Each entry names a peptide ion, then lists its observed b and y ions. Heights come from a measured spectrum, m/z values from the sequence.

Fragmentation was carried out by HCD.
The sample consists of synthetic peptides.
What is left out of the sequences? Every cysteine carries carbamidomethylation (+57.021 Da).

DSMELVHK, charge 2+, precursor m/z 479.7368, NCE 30
```text
147.113 [10000] = y1
203.066 [3030] = b2
284.172 [3306] = y2
378.707 [1858] = y6++
383.240 [1603] = y3
422.223 [2466] = y7++
496.324 [2693] = y4
625.367 [5112] = y5
756.407 [4275] = y6
```

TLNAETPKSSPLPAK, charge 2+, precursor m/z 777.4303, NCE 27
```text
147.113 [1497] = y1
215.139 [1925] = b2
315.203 [9629] = y3
329.182 [1736] = b3
400.219 [1798] = b4
525.340 [1200] = y5
529.262 [1127] = b5
613.343 [1509] = y12++
630.309 [1262] = b6
670.364 [10000] = y13++
699.404 [950] = y7
726.906 [719] = y14++
924.551 [8105] = y9
1025.599 [4810] = y10
1029.521 [992] = b10
1154.642 [3396] = y11
1225.679 [1722] = y12
1239.658 [5527] = b12
1339.722 [2406] = y13
```

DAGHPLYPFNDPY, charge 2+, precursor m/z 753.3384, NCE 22
```text
279.134 [10000] = y2
381.152 [773] = b4
394.161 [1801] = y3
591.289 [1222] = b6
614.275 [676] = b11++
662.801 [824] = b12++
752.325 [4314] = y6
754.352 [6768] = b7
915.388 [705] = y7
998.473 [809] = b9
1028.472 [293] = y8
1112.516 [1653] = b10
1227.543 [9292] = b11
```

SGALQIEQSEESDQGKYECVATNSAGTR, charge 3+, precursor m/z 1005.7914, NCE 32
```text
145.061 [1660] = b2
175.119 [1980] = y1
216.098 [10000] = b3
329.182 [4607] = b4
333.188 [1415] = y3
404.225 [1305] = y4
457.241 [3418] = b5
491.257 [1560] = y5
570.325 [1479] = b6
605.300 [1665] = y6
706.348 [3892] = y7
757.357 [1617] = y14++
777.385 [4773] = y8
821.386 [1765] = y15++
844.392 [1218] = b16++
876.453 [2008] = y9
878.900 [693] = y16++
914.458 [726] = b9
922.416 [859] = y17++
986.937 [828] = y18++
1036.484 [3381] = y10
1043.500 [572] = b10
1051.458 [1096] = y19++
1094.974 [2830] = y20++
1159.004 [1493] = y21++
1165.527 [2473] = y11
1223.525 [3845] = y22++
1259.575 [550] = b12
1280.067 [2856] = y23++
1328.590 [3652] = y12
1344.096 [632] = y24++
1513.706 [1578] = y14
1641.765 [978] = y15
1687.777 [1116] = b16
```

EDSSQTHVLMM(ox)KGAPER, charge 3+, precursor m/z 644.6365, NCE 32
```text
175.119 [1786] = y1
245.077 [1699] = b2
329.188 [1042] = y6++
332.109 [390] = b3
401.214 [2236] = y3
402.705 [1232] = y7++
442.691 [68] = b8++
468.225 [1388] = y8++
472.251 [1318] = y4
524.768 [1165] = y9++
529.273 [10000] = y5
574.302 [1222] = y10++
642.831 [2695] = y11++
657.368 [3462] = y6
693.355 [2881] = y12++
757.384 [972] = y13++
766.348 [122] = b14++
785.306 [411] = b7
800.900 [1477] = y14++
804.403 [1167] = y7
844.416 [2915] = y15++
884.374 [688] = b8
901.930 [1074] = y16++
935.444 [821] = y8
997.458 [694] = b9
1048.528 [1014] = y9
1128.499 [394] = b10
1147.596 [350] = y10
1275.534 [251] = b11
```

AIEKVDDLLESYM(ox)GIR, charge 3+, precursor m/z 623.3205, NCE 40
```text
175.119 [5957] = y1
185.128 [3425] = b2
246.634 [292] = y4++
288.203 [712] = y2
314.171 [1210] = b3
345.224 [7397] = y3
442.266 [1470] = b4
492.260 [4153] = y4
541.334 [3096] = b5
655.323 [3318] = y5
656.361 [3335] = b6
664.314 [524] = y11++
742.355 [7559] = y6
771.388 [10000] = b7
871.398 [6084] = y7
884.472 [7271] = b8
984.482 [1212] = y8
997.556 [438] = b9
```

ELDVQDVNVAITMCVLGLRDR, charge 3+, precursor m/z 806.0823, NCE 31
```text
175.119 [2380] = y1
243.134 [1048] = b2
358.161 [2178] = b3
457.229 [445] = b4
667.358 [878] = y11++
702.876 [2769] = y12++
752.410 [1647] = y13++
809.432 [4897] = y14++
858.966 [6875] = y15++
916.479 [8970] = y16++
980.509 [10000] = y17++
1030.043 [2715] = y18++
1087.556 [5117] = y19++
1220.624 [359] = y10
```

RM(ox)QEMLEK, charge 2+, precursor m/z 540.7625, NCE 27
```text
147.113 [10000] = y1
276.155 [2179] = y2
346.646 [2352] = b5++
520.280 [2152] = y4
561.245 [2067] = b4
692.285 [4773] = b5
777.381 [1879] = y6
805.370 [4985] = b6
934.412 [7705] = b7
```

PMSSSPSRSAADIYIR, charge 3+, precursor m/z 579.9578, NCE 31
```text
175.119 [470] = y1
229.101 [786] = b2
288.203 [53] = y2
316.133 [290] = b3
564.350 [963] = y4
587.761 [105] = b12++
624.838 [723] = y11++
668.354 [619] = y12++
711.870 [1292] = y13++
755.386 [10000] = y14++
820.907 [5308] = y15++
908.484 [83] = y8
1059.489 [103] = b11
```

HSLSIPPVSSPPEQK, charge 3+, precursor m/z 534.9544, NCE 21
```text
147.113 [219] = y1
225.098 [133] = b2
269.653 [53] = b5++
275.171 [125] = y2
299.663 [1201] = y5++
318.179 [5591] = b6++
338.182 [201] = b3
343.179 [322] = y6++
366.706 [4106] = b7++
386.695 [531] = y7++
416.240 [1705] = b8++
425.214 [331] = b4
459.756 [561] = b9++
484.756 [393] = y9++
501.267 [409] = y4
503.272 [162] = b10++
533.282 [10000] = y10++
538.298 [6636] = b5
598.320 [2915] = y5
600.325 [67] = b12++
635.351 [903] = b6
685.352 [1312] = y6
728.875 [60] = b14++
772.384 [4753] = y7
831.472 [712] = b8
871.452 [854] = y8
918.504 [172] = b9
968.505 [1829] = y9
1005.536 [104] = b10
1065.557 [47] = y10
```

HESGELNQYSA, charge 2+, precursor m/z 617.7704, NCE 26
```text
177.087 [3784] = y2
267.109 [731] = b2
327.148 [565] = b6++
340.150 [1197] = y3
384.170 [1887] = b7++
448.199 [3875] = b8++
468.209 [287] = y4
529.731 [1592] = b9++
540.205 [2445] = b5
573.247 [1317] = b10++
582.252 [189] = y5
653.289 [3135] = b6
767.332 [2688] = b7
895.390 [10000] = b8
1058.454 [3655] = b9
```

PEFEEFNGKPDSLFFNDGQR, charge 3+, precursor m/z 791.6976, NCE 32
```text
175.119 [1068] = y1
227.103 [10000] = b2
238.117 [71] = y4++
295.138 [149] = y5++
303.178 [159] = y2
360.199 [7817] = y3
368.672 [141] = y6++
374.171 [3174] = b3
442.206 [161] = y7++
475.226 [1549] = y4
503.214 [2290] = b4
542.265 [244] = y9++
588.272 [89] = b10++
589.269 [2642] = y5
632.256 [1980] = b5
645.786 [204] = b11++
648.304 [1263] = y11++
689.302 [195] = b12++
712.352 [573] = y12++
736.337 [4526] = y6
740.863 [372] = y13++
745.844 [93] = b13++
779.325 [942] = b6
797.884 [425] = y14++
871.418 [858] = y15++
883.406 [4658] = y7
893.368 [400] = b7
935.940 [759] = y16++
950.389 [381] = b8
996.490 [982] = y8
1000.461 [627] = y17++
1073.995 [1617] = y18++
1078.484 [392] = b9
1083.522 [2554] = y9
1138.516 [690] = y19++
1198.549 [906] = y10
1295.601 [9180] = y11
1423.696 [181] = y12
1480.718 [366] = y13
1594.761 [211] = y14
```